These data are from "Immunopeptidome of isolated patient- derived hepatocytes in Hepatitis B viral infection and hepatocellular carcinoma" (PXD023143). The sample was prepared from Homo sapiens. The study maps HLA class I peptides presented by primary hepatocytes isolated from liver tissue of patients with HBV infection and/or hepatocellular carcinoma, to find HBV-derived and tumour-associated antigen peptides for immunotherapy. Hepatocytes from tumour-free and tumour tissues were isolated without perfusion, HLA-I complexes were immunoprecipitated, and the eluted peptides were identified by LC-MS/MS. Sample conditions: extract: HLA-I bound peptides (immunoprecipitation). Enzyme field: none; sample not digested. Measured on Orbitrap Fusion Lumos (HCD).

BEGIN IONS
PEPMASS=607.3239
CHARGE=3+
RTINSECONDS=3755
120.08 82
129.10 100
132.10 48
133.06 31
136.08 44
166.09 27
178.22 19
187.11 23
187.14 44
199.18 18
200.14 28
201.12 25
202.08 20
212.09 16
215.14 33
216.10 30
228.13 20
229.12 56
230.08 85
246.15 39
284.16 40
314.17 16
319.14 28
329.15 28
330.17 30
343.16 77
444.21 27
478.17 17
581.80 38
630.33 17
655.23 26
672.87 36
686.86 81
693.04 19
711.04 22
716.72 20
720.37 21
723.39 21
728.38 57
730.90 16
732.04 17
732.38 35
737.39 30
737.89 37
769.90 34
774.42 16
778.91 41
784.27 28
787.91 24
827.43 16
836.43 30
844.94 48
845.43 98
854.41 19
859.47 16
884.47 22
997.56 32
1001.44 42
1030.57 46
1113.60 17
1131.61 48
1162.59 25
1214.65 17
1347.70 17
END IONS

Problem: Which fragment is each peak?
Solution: 132.10 is y1 +L | 246.15 is y2 +N | 230.08 is b2 +ND | 343.16 is b3 +I | 444.21 is b4 +T | 1162.59 is b10 | 581.80 is b10 2+ | 630.33 is b11 2+ +P | 686.86 is b12 2+ +L | 737.39 is b13 2+ +T | 787.91 is b14 2+ +T | 844.94 is b15 2+ +N | 228.13 is y2-H2O | 229.12 is y2-NH3 | 330.17 is y3-NH3 | 728.38 is y7-NH3 | 1030.57 is y9-H2O | 730.90 is y13-NH3 2+ | 778.91 is b14-H2O 2+ | 836.43 is b15-NH3 2+ | 202.08 is a2 | 187.14 is int. IT-CO | 200.14 is int. AK | 215.14 is int. IT | 216.10 is int. TN | 120.08 is immonium F | 737.89 is b13 2+ M+1

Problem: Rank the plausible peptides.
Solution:
* NDITAKERFSPLTTNL, almost certain, 99%

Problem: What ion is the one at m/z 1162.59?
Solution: Peak at m/z 1162.59, assigned b10: the first 10 residues (NDITAKERFS), charge 1+.